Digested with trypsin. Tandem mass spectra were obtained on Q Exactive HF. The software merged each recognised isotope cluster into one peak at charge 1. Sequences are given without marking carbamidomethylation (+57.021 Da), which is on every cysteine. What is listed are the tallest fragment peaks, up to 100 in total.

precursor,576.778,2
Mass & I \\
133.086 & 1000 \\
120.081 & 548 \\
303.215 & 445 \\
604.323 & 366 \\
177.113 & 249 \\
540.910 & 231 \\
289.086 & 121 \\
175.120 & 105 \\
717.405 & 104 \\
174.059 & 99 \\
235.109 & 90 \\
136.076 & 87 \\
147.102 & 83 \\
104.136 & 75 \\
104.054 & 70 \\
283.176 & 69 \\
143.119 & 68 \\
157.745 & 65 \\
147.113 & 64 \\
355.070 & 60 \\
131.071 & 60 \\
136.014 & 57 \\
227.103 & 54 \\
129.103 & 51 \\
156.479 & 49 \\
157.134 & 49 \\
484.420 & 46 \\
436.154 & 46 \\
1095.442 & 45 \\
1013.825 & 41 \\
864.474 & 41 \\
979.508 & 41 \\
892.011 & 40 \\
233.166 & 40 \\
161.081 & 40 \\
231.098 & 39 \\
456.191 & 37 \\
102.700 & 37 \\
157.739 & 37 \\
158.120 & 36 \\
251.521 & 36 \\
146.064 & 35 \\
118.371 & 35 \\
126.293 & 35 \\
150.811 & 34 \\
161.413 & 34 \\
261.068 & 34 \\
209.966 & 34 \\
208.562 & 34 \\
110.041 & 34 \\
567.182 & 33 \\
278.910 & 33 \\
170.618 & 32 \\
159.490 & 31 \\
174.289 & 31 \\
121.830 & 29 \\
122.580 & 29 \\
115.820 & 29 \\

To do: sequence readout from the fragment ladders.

The neutral mass of the precursor (m/z 576.778, 2+) is 1151.541 Da.

The y ladder begins at 19.018 (water plus a proton) and is read from the C-terminus:
y1 175.120: +156.102 = R
y2 303.215: +128.095 = K
y4 604.323: +301.108 = maybe D + W; order not shown
y5 717.405: +113.082 = L/I
y6 864.474: +147.069 = F
y7 979.508: +115.034 = D
The last y ion falls 173.04 short of MH+, which corresponds to M with the terminal +42.01

b series, read from the N-terminus, beginning at a proton (1.007):
b1 174.059: +173.052 = M with the terminal +42.01
b2 289.086: +115.027 = D
b3 436.154: +147.068 = F

That gives [Acetyl]-MDFL[gap 301.108]KR; these steps do not settle the rest. L is written for L/I.

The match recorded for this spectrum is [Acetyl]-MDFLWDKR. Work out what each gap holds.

Gap 301.108 -> WD (301.106)
Whole peptide: calculated 1151.543 Da, measured 1151.541.

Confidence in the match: very strong, 99%
Peaks accounted for: immonium M (104.054); immonium F (120.081); a1 (146.064); b1 (174.059); y1 (175.120); b2 (289.086); y2 (303.215); b3 (436.154); y4 (604.323); y5 (717.405); y6 (864.474); y7 (979.508)